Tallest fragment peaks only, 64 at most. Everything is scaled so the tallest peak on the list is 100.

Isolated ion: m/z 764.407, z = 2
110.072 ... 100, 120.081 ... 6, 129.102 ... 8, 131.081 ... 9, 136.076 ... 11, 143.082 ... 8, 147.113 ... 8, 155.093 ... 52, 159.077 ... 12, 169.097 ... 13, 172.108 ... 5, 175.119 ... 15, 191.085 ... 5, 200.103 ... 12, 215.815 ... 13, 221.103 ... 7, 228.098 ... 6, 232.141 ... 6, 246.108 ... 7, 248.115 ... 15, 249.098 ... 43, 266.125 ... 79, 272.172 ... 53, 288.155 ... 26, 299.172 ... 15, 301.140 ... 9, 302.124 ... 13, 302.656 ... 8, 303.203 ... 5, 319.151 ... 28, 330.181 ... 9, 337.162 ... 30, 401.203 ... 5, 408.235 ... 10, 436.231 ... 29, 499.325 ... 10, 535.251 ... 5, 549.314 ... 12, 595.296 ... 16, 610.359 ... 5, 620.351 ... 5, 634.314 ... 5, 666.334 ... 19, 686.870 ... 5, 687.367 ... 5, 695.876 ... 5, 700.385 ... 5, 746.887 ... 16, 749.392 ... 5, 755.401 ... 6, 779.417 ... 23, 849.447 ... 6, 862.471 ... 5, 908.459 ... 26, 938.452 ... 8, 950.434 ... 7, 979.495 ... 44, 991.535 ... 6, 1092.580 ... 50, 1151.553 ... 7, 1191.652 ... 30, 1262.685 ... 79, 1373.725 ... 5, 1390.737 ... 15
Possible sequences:
  HQAVLAEIAGHEPR	very high
Mods: none
Theoretical neutral mass: 1526.7954 Da
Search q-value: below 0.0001
Source protein: Spectrin alpha actinin (EmuJ_000151600, A0A087VZH0)
Position in protein: 842-855
Stretches of unproven order: G10-E12
Matched peaks: 110.072: Imm-H | 1262.685: y12 | 266.125: b2 | 272.172: y2 | 1092.580: y10 | 979.495: y9 | 249.098: b2-NH3 | 337.162: b3 | 1191.652: y11 | 436.231: b4 | 319.151: b3-H2O | 908.459: y8 | 779.417: y7 | 666.334: y6 | 595.296: y5 | 1390.737: y13 | 299.172: QAV internal | 175.119: y1 | 248.115: b2-H2O | 200.103: QA internal | 549.314: b5 | 408.235: a4 | 755.401: parent-H2O²⁺ | 620.351: b6 | 687.367: y13-NH3²⁺ | 172.108: QA-CO internal | 686.870: y13-H2O²⁺ | 749.392: b7 | 862.471: b8 | 1373.725: y13-NH3 | 695.876: y13²⁺

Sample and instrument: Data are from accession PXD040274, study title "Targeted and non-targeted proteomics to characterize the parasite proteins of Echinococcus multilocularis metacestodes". organism=Echinococcus multilocularis. Experimental condition: material: metacestode vesicle tissue; method: nanoLC C18, Q Exactive, data-dependent label-free. Protein digestion was performed with trypsin. The experiment used HCD for fragmentation.